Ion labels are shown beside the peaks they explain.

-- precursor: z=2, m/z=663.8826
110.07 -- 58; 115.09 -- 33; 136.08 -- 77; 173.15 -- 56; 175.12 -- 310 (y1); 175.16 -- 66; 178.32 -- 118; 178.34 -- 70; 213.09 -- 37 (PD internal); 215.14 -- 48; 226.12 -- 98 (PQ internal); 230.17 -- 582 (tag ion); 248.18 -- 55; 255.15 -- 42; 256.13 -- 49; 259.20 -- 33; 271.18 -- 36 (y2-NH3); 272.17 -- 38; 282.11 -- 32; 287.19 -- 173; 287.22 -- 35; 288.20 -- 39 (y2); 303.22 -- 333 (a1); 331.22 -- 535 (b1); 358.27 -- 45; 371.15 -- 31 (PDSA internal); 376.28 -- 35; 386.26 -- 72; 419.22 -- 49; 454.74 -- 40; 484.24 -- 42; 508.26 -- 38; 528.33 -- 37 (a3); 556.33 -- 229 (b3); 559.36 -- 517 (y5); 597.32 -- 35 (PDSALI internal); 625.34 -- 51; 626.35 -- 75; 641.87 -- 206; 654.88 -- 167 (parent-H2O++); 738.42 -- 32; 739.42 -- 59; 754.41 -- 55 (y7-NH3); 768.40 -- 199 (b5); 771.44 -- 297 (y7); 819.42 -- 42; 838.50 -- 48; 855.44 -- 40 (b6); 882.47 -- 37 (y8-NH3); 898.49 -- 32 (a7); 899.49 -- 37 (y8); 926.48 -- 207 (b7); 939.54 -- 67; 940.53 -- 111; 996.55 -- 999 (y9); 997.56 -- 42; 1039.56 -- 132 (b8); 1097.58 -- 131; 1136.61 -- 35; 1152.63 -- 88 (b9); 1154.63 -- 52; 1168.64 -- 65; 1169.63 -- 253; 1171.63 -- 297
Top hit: [TMT6plex]-TPQPDSALIR, confident
Elemental formula: C55[13C]4H100N15[15N]O18
Mass error: +0.0 ppm
Explained intensity: 64%
Bonds covered: 8 of 9
Observed mass: 1325.751 Da

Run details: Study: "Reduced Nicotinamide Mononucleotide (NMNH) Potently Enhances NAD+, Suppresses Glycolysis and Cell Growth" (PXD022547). The analysed material came from Homo sapiens. Experimental condition: material: cultured cells. The peptides result from digestion with trypsin. The measurements used Orbitrap Fusion Lumos as the mass spectrometer and HCD for fragmentation.